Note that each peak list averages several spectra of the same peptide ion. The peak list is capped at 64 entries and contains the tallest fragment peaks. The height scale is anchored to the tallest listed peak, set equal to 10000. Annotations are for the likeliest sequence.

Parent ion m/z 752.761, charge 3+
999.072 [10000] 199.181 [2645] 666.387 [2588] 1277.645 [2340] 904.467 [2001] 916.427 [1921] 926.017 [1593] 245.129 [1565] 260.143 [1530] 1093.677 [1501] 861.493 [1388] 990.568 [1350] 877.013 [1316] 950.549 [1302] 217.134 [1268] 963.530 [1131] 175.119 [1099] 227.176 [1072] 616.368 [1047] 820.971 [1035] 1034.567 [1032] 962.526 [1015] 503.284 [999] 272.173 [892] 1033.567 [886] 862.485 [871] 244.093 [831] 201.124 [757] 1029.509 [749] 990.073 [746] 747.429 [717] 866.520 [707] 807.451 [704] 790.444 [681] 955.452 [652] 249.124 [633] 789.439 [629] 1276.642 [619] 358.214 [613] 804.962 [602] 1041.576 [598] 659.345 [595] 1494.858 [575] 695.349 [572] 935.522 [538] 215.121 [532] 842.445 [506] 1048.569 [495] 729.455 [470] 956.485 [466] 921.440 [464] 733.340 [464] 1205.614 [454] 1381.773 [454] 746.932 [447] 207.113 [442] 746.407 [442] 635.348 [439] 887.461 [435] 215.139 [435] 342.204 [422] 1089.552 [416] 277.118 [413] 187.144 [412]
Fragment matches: 503.28 (y4), 616.37 (y5 +I), 729.46 (y6 +I), 866.52 (y7 +H), 1093.68 (y9 +KV), 746.93 (y13 2+), 877.01 (y15 2+ +IF), 950.55 (y16 2+ +F), 999.07 (y17 2+ +P), 666.39 (y17 3+), 260.14 (b2 +MK), 1048.57 (b9), 820.97 (b14 2+), 990.07 (y17-H2O 2+), 990.57 (y17-NH3 2+), 746.41 (b6-H2O), 926.02 (b16-NH3 2+), 358.21 (int. PFI), 747.43 (y13 2+ M+1)
ID: MKPFIFGARN[+0.9840]KVHIINLEK
Confidence: almost certain
Competing matches: none in contention
Modifications: deamidation on N10
Calculated monoisotopic mass: 2255.2613 Da
Intensity explained: 43%
Cleavages seen: 10 of 18
Source protein: Small ribosomal subunit protein uS2 (rpsB, P0A7V0)
Protein positions: 27-45

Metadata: The specimen is from Escherichia coli. MS2 fragmentation method: HCD.